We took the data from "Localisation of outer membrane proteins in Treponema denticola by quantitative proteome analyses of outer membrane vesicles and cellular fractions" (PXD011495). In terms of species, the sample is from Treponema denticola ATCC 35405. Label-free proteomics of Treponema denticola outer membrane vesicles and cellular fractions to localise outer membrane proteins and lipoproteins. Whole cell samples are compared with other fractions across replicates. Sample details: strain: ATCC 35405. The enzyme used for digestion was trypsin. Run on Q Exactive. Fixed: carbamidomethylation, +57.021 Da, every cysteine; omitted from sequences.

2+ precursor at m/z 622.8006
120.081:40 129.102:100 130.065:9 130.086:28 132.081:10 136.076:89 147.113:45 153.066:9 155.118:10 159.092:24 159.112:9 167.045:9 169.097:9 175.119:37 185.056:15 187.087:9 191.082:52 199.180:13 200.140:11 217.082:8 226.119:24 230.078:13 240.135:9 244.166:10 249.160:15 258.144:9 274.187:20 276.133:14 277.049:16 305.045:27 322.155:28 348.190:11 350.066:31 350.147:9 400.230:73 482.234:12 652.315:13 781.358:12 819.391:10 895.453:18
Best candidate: YWEENKTFK (confidence 0.90)
Chemical formula: C59H81N13O17 | Mass error: -0.6 ppm | Explained intensity: 42% | Backbone bonds with an ion: 2 of 8 | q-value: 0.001 | Protein match: Leucine--tRNA ligase (leuS, Q73K81) | Location: 15-23 | Stretches of unproven order: Y1-W2, E3-F8
Explained peaks: y1-H2O (129.102), Y immonium (136.076), y1 (147.113), F immonium (120.081), a2 (322.155), y1-NH3 (130.086), W immonium (159.092), y7 (895.453), b2 (350.147)